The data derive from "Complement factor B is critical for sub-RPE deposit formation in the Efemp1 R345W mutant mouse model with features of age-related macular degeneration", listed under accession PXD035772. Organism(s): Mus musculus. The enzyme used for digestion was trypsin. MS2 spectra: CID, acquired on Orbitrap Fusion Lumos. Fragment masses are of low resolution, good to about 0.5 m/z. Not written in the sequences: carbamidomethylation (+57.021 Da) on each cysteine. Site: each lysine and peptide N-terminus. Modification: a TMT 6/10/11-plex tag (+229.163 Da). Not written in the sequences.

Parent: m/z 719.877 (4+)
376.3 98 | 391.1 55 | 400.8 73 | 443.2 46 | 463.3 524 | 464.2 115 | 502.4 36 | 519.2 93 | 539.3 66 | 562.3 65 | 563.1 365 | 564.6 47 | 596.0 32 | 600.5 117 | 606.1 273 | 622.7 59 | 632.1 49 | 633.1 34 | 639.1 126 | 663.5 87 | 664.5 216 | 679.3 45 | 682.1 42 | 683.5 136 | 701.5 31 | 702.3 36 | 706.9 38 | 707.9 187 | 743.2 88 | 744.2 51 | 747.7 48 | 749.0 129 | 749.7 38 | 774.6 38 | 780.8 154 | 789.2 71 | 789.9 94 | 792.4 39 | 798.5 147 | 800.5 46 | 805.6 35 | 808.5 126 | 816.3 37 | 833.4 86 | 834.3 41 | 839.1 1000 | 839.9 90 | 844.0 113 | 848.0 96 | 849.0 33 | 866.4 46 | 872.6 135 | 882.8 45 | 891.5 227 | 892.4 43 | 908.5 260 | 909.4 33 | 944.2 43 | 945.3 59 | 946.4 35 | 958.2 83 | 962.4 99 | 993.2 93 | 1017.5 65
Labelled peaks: y3 at 391.1 | y4 at 519.2 | y7 at 833.4 | y8 at 962.4 | y14 2+ at 839.1 | b7 2+ at 600.5 | b8 2+ at 664.5 | b10 2+ at 808.5 | b11 2+ at 844.0 | b12 2+ at 908.5 | b13 2+ at 958.2 | b2-NH3 at 683.5 | a4 at 872.6 | y7 isotope at 834.3
Proposed sequence: KLEADLAQCQAEVENSIQESR
Match confidence: confident, 99%
PTMs: only the fixed ones
Share of listed intensity explained: 37%
Cleavages seen: 9 of 20
Protein match: Myosin, heavy polypeptide 13, skeletal muscle (Myh13, B1AR69)
Organism: Mus musculus
Measured neutral mass: 2875.479 Da